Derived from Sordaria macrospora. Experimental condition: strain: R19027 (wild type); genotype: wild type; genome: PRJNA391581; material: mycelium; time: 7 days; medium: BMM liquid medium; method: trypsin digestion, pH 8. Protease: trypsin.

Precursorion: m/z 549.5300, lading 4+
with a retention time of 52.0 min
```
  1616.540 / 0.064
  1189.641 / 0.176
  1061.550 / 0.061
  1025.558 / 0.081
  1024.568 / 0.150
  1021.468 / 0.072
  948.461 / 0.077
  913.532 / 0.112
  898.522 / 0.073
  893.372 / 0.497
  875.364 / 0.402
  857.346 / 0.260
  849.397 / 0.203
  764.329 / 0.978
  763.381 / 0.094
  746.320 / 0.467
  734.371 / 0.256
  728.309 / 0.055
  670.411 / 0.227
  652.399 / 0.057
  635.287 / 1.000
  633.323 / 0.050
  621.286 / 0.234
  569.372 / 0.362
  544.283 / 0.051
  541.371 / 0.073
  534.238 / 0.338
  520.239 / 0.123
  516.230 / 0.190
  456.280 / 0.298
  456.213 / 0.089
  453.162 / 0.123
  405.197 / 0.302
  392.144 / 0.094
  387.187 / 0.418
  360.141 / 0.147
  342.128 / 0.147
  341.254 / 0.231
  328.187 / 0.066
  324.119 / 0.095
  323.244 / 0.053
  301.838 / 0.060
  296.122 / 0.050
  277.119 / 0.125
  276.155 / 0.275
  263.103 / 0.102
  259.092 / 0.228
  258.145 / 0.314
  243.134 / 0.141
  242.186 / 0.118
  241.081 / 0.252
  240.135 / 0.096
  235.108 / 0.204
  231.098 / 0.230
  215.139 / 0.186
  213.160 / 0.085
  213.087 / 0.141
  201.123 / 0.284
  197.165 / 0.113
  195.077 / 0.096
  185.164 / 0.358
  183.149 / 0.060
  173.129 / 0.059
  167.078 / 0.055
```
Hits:
  KLVDITKDFELEETEEEK: 99%
Mods: none | Elemental formula: C96H155N21O37 | Matched intensity: 73% | Cleavages seen: 12 of 17 | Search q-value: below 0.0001 | Neutral mass: 2194.091 Da
Peak identities: 276.155 = y2, 405.197 = y3, 534.238 = y4, 635.287 = y5, 764.329 = y6, 893.372 = y7, 242.186 = b2, 341.254 = b3, 456.280 = b4, 670.411 = b6, 913.532 = b8, 1189.641 = b10, 258.145 = y2-H2O, 387.187 = y3-H2O, 516.230 = y4-H2O, 746.320 = y6-H2O, 875.364 = y7-H2O, 323.244 = b3-H2O, 652.399 = b6-H2O, 185.164 = internal LV-CO, 213.087 = internal ET-H2O, 213.160 = internal LV, 215.139 = internal IT, 231.098 = internal ET, 235.108 = internal DF-CO, 241.081 = internal EE-H2O, 243.134 = internal EL, 259.092 = internal EE, 263.103 = internal DF, 277.119 = internal FE, 328.187 = internal LVD, 342.128 = internal EET-H2O, 360.141 = internal EET, 392.144 = internal DFE, 520.239 = internal KDFE